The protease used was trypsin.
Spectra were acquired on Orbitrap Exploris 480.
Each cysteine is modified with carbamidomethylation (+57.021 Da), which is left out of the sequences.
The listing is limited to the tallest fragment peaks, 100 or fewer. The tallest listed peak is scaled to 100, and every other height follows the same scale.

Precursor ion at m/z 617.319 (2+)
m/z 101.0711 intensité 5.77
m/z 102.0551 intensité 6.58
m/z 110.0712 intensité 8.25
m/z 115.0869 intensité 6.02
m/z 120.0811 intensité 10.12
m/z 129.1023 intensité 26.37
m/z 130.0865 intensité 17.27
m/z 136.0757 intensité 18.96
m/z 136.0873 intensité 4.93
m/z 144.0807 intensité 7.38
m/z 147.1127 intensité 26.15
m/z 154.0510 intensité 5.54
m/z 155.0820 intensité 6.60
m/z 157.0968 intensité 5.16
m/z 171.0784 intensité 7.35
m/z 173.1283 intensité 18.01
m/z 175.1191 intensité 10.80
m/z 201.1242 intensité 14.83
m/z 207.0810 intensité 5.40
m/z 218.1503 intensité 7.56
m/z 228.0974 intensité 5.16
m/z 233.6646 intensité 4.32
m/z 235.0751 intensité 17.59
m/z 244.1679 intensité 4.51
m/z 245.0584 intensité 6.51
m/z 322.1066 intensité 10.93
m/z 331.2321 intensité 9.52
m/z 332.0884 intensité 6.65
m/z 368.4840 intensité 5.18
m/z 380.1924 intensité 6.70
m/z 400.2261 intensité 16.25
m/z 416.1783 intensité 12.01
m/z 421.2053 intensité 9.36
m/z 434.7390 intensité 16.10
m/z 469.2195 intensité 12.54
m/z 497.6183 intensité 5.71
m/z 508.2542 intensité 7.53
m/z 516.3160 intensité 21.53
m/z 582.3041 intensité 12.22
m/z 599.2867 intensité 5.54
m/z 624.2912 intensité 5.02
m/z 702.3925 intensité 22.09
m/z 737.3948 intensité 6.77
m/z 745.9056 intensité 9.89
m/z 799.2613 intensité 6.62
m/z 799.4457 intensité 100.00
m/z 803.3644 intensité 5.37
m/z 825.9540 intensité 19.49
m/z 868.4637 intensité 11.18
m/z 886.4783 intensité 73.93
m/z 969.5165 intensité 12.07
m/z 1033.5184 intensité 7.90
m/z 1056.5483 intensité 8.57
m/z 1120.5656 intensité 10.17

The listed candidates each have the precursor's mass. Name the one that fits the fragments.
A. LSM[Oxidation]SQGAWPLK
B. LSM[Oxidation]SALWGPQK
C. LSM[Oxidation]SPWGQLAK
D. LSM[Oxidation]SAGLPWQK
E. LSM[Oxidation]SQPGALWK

LSM[Oxidation]SPWGQLAK, option C.

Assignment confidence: almost certain, 99%
Fragment annotation:
imm(Q): 101.0711
y1-H2O: 129.1023
y1-NH3: 130.0865
y1: 147.1127
a2: 173.1283
b2: 201.1242
SM[Oxidation]-CO internal: 207.0810
y2: 218.1503
SM[Oxidation] internal: 235.0751
SM[Oxidation]S internal: 322.1066
y3: 331.2321
y7²⁺: 400.2261
y8-H2O²⁺: 434.7390
PWGQ internal: 469.2195
y9-H2O²⁺: 508.2542
y5: 516.3160
PWGQL internal: 582.3041
y6: 702.3925
y7: 799.4457
y8-H2O: 868.4637
y8: 886.4783
y9-CH4SO: 969.5165
y9: 1033.5184
y10-CH4SO: 1056.5483